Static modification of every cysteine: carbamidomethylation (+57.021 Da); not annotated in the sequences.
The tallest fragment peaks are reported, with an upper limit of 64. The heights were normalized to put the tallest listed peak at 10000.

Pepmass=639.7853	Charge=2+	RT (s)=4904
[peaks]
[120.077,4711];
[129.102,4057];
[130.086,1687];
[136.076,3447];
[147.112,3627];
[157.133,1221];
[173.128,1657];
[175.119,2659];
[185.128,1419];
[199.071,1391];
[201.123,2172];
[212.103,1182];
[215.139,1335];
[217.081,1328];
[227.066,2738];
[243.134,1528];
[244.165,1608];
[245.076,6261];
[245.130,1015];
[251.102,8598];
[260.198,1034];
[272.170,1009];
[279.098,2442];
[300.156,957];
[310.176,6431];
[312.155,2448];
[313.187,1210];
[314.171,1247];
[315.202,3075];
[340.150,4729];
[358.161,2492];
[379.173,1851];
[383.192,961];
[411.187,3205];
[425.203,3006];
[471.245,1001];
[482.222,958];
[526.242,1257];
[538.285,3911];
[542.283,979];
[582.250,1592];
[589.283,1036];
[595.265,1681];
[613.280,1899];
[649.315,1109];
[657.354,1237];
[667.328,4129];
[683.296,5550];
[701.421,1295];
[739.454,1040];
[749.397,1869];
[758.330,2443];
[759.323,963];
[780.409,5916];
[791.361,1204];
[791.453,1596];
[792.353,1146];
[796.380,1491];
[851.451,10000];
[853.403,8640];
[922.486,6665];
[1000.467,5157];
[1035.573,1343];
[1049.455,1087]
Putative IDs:
1) DYFGLTYEDR [99%]
Elemental formula: C58H79N13O20; Calculated mass: 1277.5564 Da; Share of listed intensity explained: 24%
Explained peaks: imm. Y (136.08) | y1 (175.12) | a2 (251.10) | b2 (279.10) | y4 (582.25) | y5 (683.30) | y6 (796.38) | y7 (853.40) | y8 (1000.47)

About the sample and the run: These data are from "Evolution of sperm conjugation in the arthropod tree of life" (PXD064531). Experimental condition: organism: Lepyronia quadrangularis; material: spermatostyles (pooled from several males); extract: SDS-PAGE gel slice, in-gel tryptic digest; fraction: gel slice 2. Enzyme used for proteolysis: trypsin. Which instrument? Orbitrap Fusion Lumos.